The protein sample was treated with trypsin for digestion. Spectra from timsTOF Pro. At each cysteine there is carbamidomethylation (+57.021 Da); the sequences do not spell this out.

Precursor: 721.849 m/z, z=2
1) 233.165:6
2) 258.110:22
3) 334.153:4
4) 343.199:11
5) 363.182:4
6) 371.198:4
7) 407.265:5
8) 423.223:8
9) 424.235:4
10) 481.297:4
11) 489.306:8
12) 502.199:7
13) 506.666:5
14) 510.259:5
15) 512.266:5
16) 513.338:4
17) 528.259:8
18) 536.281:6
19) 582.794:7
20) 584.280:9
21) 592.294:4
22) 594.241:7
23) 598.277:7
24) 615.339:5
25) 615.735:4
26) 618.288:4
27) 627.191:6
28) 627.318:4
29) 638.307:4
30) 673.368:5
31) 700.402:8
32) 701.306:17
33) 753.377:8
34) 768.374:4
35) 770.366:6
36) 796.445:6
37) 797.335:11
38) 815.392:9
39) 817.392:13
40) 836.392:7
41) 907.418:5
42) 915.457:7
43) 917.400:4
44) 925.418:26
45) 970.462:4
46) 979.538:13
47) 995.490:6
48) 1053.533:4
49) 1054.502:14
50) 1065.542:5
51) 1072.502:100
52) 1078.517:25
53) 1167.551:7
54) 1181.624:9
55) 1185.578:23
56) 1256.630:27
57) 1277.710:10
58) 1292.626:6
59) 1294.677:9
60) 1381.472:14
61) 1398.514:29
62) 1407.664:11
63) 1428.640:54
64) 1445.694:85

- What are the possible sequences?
  GEAIFGDDKSFEK (firm)

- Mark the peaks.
  258.110	b3
343.199	a4
371.198	b4
423.223	y3
510.259	y4
584.280	b11 2+
753.377	y6
907.418	y8-H2O
925.418	y8
1054.502	y9-H2O
1072.502	y9
1167.551	b11
1185.578	y10
1256.630	y11

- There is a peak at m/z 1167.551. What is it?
  The signal at m/z 1167.551 corresponds to b11, namely the first 11 residues (GEAIFGDDKSF), charge 1+.